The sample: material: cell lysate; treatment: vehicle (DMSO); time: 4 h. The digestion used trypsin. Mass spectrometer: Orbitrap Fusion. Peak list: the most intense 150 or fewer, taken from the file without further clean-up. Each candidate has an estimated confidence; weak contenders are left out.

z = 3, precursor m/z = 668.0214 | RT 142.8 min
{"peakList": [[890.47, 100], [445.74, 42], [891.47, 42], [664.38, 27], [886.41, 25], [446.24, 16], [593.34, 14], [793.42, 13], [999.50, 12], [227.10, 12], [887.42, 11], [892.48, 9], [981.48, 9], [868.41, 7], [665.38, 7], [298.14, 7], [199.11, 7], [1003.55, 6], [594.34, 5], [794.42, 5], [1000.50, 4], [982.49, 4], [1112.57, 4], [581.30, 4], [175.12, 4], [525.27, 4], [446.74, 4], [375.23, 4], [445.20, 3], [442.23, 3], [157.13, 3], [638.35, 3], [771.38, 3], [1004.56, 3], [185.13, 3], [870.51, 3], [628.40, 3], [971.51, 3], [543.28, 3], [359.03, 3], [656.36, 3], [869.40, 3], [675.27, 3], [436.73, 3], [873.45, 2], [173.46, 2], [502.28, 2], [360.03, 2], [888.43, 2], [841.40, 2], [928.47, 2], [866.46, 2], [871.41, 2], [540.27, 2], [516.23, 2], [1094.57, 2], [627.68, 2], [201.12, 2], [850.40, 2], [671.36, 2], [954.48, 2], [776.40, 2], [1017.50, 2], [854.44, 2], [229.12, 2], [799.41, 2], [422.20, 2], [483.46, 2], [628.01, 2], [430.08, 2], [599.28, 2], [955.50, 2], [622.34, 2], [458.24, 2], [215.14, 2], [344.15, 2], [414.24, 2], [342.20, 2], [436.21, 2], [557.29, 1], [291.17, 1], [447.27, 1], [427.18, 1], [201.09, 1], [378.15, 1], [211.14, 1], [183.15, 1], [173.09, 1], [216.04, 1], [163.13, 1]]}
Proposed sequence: LAEGATLDDILPEAFATVR
Chance of being right: 99%
Alternative assignments: -
Modifications: none | Formula: C89H144N22O30 | Monoisotopic mass: 2001.0419 Da | Mass error: +0.2 ppm | Share of listed intensity explained: 86% | Bonds covered: 13 of 18 | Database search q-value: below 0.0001 | Protein match: Protein translocase subunit SecA (secA, A0A3E2V460) | Protein positions: 52-70 | Species: Enterocloster citroniae | Neutral mass: 2001.042 Da | Order not fixed by the main ion series: L1-A2, E3-A5, F15-A16, T17-V18
Matched peaks: 157.13 is a(2) | 173.09 is int. AT | 175.12 is y(1) | 183.15 is int. LP-CO | 185.13 is b(2) | 199.11 is int. PE-CO | 201.09 is int. AE | 201.12 is int. TV | 211.14 is int. LP | 215.14 is int. TL | 227.10 is int. PE | 229.12 is int. LD | 298.14 is int. PEA | 342.20 is int. DIL | 344.15 is int. LDD | 375.23 is y(3) | 414.24 is a(5) | 436.73 is y(8)-H2O^2 | 442.23 is b(5) | 445.74 is y(8)^2 | 446.24 is y(8)^2+i | 446.74 is y(8)^2+2i | 502.28 is y(9)^2 | 525.27 is b(6)-H2O | 543.28 is b(6) | 593.34 is y(5) | 594.34 is y(5)+i | 638.35 is b(7)-H2O | 656.36 is b(7) | 664.38 is y(6) | 665.38 is y(6)+i | 771.38 is b(8) | 776.40 is y(7)-NH3 | 793.42 is y(7) | 794.42 is y(7)+i | 868.41 is b(9)-H2O | 886.41 is b(9) | 887.42 is b(9)+i | 888.43 is b(9)+2i | 890.47 is y(8) | 891.47 is y(8)+i | 892.48 is y(8)+2i | 971.51 is a(10) | 981.48 is b(10)-H2O | 982.49 is b(10)-H2O+i | 999.50 is b(10) | 1000.50 is b(10)+i | 1003.55 is y(9) | 1004.56 is y(9)+i | 1094.57 is b(11)-H2O | 1112.57 is b(11)